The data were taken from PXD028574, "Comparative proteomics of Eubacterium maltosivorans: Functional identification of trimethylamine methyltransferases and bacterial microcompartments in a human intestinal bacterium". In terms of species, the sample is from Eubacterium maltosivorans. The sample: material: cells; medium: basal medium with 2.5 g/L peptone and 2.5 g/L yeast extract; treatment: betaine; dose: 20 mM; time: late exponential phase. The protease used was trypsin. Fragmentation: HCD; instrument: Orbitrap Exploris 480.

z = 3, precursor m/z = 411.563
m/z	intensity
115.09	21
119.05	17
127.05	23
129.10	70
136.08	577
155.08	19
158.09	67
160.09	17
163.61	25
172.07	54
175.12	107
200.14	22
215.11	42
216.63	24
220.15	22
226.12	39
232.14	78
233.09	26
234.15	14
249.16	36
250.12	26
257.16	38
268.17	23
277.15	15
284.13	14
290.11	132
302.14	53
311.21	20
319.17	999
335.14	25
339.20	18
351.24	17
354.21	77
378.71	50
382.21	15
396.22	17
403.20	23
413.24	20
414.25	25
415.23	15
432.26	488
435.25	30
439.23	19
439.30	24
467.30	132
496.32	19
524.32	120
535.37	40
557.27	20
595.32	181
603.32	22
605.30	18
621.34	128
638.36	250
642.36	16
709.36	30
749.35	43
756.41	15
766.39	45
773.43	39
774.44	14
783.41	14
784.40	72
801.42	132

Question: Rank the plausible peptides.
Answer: KAGPLGNYLSGR
Match confidence: confident

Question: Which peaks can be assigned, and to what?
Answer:
ion	m/z
imm. Y	136.08
int. GP	155.08
y1-NH3	158.09
y3++	160.09
int. GN	172.07
y1	175.12
b2	200.14
y2-NH3	215.11
y4++	216.63
int. AGP	226.12
y2	232.14
b5++	234.15
int. YL-CO	249.16
b3	257.16
int. GPL	268.17
int. YL	277.15
y3-NH3	302.14
y3	319.17
int. GNY	335.14
int. AGPL	339.20
b4	354.21
int. PLGN	382.21
y4-H2O	414.25
y4-NH3	415.23
y4	432.26
a5	439.30
b5	467.30
a6	496.32
b6	524.32
y5	595.32
b7-NH3	621.34
b7	638.36
y6	709.36
y7-NH3	749.35
a8	773.43
b8-H2O	783.41
b8-NH3	784.40
b8	801.42